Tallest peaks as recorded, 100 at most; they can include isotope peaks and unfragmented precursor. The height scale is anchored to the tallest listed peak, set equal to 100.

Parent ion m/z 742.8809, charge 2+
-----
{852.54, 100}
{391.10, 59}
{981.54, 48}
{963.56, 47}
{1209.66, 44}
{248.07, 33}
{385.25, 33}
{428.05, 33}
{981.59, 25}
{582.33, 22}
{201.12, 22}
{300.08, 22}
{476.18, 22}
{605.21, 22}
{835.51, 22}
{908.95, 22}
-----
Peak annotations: 385.25 -> y(3), 852.54 -> y(7), 1209.66 -> y(10), 391.10 -> b(3), 835.51 -> y(7)-NH3, 963.56 -> y(8)-H2O, 248.07 -> a(2)
Peptide: DC[+57.0215]DIEPELKPIR (90%)
Elemental formula: C63H105N17O22S | Calculated mass: 1483.7341 Da | Precursor mass error: +8.9 ppm | Bond coverage: 4 of 11 | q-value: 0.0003 | Protein match: Peptidase T (pepT, P65804) | Position in protein: 342-353 | Order not shown by the fragments: D1-C2, I4-E5, P6-K9, P10-R12

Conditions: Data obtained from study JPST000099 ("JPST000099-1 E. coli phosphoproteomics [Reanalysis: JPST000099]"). Sample from Escherichia coli. Digestion enzyme: trypsin. The instrument in this experiment was TripleTOF 5600.